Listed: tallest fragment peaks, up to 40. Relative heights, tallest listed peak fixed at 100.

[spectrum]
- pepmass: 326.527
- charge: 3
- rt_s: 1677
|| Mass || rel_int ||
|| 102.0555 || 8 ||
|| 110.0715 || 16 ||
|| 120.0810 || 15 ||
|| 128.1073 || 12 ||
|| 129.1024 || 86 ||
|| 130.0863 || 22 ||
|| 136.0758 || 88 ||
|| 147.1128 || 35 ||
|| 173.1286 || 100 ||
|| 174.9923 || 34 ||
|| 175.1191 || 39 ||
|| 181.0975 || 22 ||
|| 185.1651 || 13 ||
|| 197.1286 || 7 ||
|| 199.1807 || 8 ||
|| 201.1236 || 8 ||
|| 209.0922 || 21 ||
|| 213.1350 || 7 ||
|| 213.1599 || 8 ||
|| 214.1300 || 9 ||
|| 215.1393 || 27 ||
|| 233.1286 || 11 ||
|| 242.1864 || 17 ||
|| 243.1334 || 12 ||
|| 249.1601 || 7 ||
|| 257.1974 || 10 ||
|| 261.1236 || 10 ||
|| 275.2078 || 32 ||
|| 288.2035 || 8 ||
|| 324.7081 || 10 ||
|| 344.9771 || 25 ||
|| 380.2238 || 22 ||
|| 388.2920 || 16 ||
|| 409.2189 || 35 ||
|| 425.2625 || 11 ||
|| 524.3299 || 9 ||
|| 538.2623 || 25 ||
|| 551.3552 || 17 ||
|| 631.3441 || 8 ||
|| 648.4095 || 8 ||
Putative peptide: SIEPYLKK
P(correct): 0.99
Other possibilities: -
Mods: none
Monoisotopic mass: 976.5593 Da
Bonds covered: 6 of 7
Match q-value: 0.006
Stretches of unproven order: S1-I2
Marked peaks:
102.0555 imm E
129.1024 y1-H2O
130.0863 y1-NH3
136.0758 imm Y
147.1128 y1
173.1286 a2
201.1236 b2
215.1393 internal IE-CO
233.1286 internal PY-CO
242.1864 internal LK
243.1334 internal IE
257.1974 y2-H2O
261.1236 internal PY
275.2078 y2
324.7081 y5²⁺
380.2238 y6-H2O²⁺
388.2920 y3
551.3552 y4
648.4095 y5

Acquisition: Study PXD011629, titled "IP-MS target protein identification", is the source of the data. Recorded for this sample: material: SDS-PAGE gel band of immunoprecipitate; treatment: immunoprecipitation with monoclonal antibody; extract: antibody pull-down, in-gel digest. The digesting enzyme was trypsin. Tandem mass spectra were obtained by HCD.